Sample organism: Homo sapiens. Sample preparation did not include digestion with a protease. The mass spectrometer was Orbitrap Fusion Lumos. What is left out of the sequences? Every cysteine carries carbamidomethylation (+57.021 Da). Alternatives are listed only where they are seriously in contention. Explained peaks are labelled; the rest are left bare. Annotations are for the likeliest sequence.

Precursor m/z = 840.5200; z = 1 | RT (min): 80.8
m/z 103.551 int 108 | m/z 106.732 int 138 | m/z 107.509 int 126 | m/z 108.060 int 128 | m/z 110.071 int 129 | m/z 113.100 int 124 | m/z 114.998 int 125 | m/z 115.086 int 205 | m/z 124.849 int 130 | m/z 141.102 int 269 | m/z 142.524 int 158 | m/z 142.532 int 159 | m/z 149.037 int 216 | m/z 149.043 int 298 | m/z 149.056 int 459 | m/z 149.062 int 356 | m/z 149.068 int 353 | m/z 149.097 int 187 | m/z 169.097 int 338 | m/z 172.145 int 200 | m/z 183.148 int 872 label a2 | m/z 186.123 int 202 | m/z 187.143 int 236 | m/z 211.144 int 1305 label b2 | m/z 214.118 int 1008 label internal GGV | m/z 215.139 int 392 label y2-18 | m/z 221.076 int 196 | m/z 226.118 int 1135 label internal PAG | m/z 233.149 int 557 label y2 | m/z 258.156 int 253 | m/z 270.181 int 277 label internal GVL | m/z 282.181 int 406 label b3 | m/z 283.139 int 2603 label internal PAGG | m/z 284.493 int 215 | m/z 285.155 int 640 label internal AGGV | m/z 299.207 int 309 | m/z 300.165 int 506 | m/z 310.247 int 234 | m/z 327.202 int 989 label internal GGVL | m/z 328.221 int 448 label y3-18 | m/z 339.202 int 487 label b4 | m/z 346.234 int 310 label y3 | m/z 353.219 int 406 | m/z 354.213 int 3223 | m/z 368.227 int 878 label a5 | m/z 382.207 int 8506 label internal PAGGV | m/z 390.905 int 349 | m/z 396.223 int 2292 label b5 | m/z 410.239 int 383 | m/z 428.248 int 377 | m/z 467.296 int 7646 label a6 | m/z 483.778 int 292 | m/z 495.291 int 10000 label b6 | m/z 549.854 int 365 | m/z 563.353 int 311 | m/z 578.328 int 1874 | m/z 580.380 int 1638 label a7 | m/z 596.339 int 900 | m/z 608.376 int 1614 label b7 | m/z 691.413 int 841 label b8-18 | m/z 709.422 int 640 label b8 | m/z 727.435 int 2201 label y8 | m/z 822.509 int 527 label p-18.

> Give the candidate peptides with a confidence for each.
1. IPAGGVLTL | 0.99

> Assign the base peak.
The signal at m/z 495.291 corresponds to b6, namely the first 6 residues (IPAGGV), charge 1+.